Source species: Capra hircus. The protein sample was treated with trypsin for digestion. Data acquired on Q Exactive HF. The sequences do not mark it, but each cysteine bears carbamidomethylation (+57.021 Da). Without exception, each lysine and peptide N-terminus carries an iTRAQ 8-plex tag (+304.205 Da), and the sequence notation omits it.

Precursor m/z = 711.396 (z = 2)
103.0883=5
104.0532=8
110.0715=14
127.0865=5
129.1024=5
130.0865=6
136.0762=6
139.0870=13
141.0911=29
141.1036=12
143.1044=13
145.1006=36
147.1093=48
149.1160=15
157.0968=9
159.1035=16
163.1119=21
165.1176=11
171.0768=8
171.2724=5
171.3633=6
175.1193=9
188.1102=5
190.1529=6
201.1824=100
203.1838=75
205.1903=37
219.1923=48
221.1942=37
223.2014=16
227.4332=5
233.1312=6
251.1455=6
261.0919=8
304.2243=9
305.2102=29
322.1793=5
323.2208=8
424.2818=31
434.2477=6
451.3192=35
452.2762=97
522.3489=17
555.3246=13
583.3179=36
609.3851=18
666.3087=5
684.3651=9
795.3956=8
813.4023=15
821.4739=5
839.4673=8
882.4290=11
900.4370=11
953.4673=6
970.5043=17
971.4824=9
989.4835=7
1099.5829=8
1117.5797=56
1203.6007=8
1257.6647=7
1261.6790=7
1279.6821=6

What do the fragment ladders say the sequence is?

Precursor record: m/z 711.396 | charge 2+ | neutral mass 1420.777 Da.

y series from the C-terminal end, starting value H2O + H+ (19.018):
y1 451.3192: +432.3014 = K(+304.21)
y2 522.3489: +71.0297 = A
y3 609.3851: +87.0362 = S
y5 839.4673: +230.0822 = a mass that would fit E + T
y6 970.5043: +131.0370 = M
Taking the last y ion from MH+ leaves 451.28 = F with the terminal +304.21

The b series is read from the N-terminus and starts from a proton (1.007):
b1 452.2762: +451.2689 = F with the terminal +304.21
b2 583.3179: +131.0417 = M
b4 813.4023: +230.0844 = a mass that would fit E + T
b5 900.4370: +87.0347 = S
b6 971.4824: +71.0454 = A
From the last b ion up to MH+ less water: 432.29 = K(+304.21)

Result: FM<230.0844>SAK, incomplete where a mass is shown.

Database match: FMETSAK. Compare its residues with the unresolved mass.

230.0844 Da is ET, whose residues add up to 230.090.
Total: 1420.785 Da calculated, 1420.777 Da from the precursor.

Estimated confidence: 0.90
Peak identities:
451.32: y1
522.35: y2
609.39: y3
839.47: y5
970.50: y6
452.28: b1
583.32: b2
813.40: b4
900.44: b5
971.48: b6
821.47: y5-H2O
795.40: b4-H2O
882.43: b5-H2O
953.47: b6-H2O
424.28: a1
555.32: a2
684.37: a3
104.05: immonium M
305.21: tag ion